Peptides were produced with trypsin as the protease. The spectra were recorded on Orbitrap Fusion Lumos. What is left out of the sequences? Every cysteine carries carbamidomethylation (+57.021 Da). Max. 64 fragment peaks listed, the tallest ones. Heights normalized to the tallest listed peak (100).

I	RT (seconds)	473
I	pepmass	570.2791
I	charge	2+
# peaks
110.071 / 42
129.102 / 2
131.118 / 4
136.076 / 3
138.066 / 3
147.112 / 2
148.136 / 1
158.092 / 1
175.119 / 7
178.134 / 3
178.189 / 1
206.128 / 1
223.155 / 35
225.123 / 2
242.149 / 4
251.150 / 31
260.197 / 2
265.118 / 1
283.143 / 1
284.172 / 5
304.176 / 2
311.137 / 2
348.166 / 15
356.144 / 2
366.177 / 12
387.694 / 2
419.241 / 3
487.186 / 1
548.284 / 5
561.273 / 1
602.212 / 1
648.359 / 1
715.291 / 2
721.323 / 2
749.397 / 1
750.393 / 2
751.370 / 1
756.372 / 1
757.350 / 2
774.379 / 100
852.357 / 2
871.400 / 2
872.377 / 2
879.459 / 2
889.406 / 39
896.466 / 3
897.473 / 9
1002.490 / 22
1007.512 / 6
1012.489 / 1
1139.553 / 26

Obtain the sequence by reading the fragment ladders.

Precursor: m/z 570.2791; charge: 2+; neutral mass: 1138.544 Da.

y series from the C-terminal end, starting value H2O + H+ (19.018):
y1 175.119: +156.101 = R
y3 419.241: +244.122 = a gap that fits F + P, or L/I + M (order open)
y4 548.284: +129.043 = E
y6 774.379: +226.095 = a gap that fits E + P (order open)
y7 889.406: +115.027 = D
y8 1002.490: +113.084 = L/I
Taking the last y ion from MH+ leaves 137.06 = H

b-ion series, N-terminus onward, starting at 1.007 (a proton):
b2 251.150: +250.143 = a gap that fits H + L/I (order open)
b3 366.177: +115.027 = D
b? 852.357: +486.180 = residues left unassigned
From the last b ion up to MH+ less water: 269.18 = a gap that fits L/I + R (order open)

Across the two ladders, b 852.357 to the complement of y 419.241: 131.04 = M
Across the two ladders, b 852.357 to the complement of y 175.119: 113.08 = L/I

Putting the steps together: HLD[226.095]EMLR. This is not a full sequence. L is written for L/I.

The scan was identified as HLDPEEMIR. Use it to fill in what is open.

The gap of 226.095 is PE, calculated 226.095.
Its calculated mass is 1138.544 Da, and the precursor gives 1138.544.

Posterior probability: 99%
Fragment ions:
imm. H 110.071
y1-NH3 158.092
y1 175.119
a2 223.155
b2 251.150
b3-H2O 348.166
internal-PEE 356.144
b3 366.177
y6 2+ 387.694
y3 419.241
internal-PEEM 487.186
y4 548.284
prec-H2O 2+ 561.273
y6-H2O 756.372
y6-NH3 757.350
y6 774.379
b7 852.357
y7-H2O 871.400
y7-NH3 872.377
y7 889.406
y8 1002.490
prec 1139.553